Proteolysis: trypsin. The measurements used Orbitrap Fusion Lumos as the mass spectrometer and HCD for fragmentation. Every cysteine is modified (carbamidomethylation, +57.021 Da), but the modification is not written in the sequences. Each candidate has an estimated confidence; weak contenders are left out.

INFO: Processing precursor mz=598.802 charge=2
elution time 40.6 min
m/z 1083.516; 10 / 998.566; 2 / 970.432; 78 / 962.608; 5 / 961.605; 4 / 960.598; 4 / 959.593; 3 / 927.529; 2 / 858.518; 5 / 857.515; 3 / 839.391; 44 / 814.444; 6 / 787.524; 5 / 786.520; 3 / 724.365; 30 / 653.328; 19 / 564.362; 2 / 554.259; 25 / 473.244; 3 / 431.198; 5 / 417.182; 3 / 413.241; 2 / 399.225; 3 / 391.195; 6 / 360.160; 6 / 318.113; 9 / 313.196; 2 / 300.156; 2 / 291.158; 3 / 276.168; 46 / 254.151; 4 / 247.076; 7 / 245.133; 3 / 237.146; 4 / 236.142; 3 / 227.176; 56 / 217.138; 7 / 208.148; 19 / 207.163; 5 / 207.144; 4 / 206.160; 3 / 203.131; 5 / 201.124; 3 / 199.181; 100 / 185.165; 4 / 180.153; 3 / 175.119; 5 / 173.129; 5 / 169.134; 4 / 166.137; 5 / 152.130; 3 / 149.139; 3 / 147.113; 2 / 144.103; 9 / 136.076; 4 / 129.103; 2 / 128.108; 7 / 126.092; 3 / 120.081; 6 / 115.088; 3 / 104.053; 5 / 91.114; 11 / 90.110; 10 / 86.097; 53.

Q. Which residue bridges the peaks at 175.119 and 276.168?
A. The spacing comes out at 101.049. That corresponds to threonine (T), residue mass 101.048.

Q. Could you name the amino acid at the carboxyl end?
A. Arginine (R)

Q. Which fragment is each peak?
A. y1 = 175.119 | y2 = 276.168 | y3 = 391.195 | y4 = 554.259 | y5 = 653.328 | y6 = 724.365 | y7 = 839.391 | y8 = 970.432 | y9 = 1083.516 | b2 = 227.176 | b4 = 473.244 | a2 = 199.181 | internal-LM-CO = 217.138 | internal-LM = 245.133 | internal-MD = 247.076 | internal-MDA = 318.113 | internal-LMD = 360.160 | internal-MDAV = 417.182 | internal-LMDA = 431.198 | Imm-L/I = 86.097 | Imm-M = 104.053 | Imm-Y = 136.076

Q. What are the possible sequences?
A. ILMDAVYDTR (prob. 99%)

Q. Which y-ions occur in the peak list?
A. y1, y2, y3, y4, y5, y6, y7, y8 and y9.

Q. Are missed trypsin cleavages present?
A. None.

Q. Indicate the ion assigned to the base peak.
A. It is a2 at m/z 199.181: the first 2 residues (IL), charge 1+, minus CO.